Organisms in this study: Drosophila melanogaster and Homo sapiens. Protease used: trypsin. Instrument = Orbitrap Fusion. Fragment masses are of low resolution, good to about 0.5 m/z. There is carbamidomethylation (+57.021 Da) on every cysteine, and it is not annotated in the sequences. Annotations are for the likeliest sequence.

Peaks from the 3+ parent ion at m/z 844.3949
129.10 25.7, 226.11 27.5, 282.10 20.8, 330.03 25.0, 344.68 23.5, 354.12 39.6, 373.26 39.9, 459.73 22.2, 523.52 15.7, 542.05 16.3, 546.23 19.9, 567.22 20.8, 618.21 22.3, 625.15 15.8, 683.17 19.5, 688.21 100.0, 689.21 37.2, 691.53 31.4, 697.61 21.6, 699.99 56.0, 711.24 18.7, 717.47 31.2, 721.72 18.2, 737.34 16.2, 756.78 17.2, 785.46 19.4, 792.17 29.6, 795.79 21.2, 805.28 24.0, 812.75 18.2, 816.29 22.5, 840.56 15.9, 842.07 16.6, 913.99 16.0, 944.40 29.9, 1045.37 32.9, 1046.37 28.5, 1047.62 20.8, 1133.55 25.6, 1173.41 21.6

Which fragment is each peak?
y6(2+) (344.68) | y3 (373.26) | b8(2+) (459.73) | y9(2+) or b9(2+) (523.52) | b10(2+) (567.22) | b5 (618.21) | y6 (688.21) | y6 iso1 (689.21) | b18(3+) (691.53) | y12(2+) (699.99) | b6 (717.47) | b14-H2O(2+) (785.46) | y7 (816.29) | y8 (944.40) | y9 (1045.37) | b10 (1133.55) | y10 (1173.41)

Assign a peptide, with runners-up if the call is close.
HHLDDVSNQSPQQTQQPMSPTR (confidence 99%)

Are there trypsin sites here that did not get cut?
None.

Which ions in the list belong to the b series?
b5, b6, b8, b10 and b18.

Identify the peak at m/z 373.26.
The peak at m/z 373.26 is y3: the last 3 residues (PTR), charge 1+.

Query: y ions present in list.
y3, y6, y7, y8, y9, y10 and y12.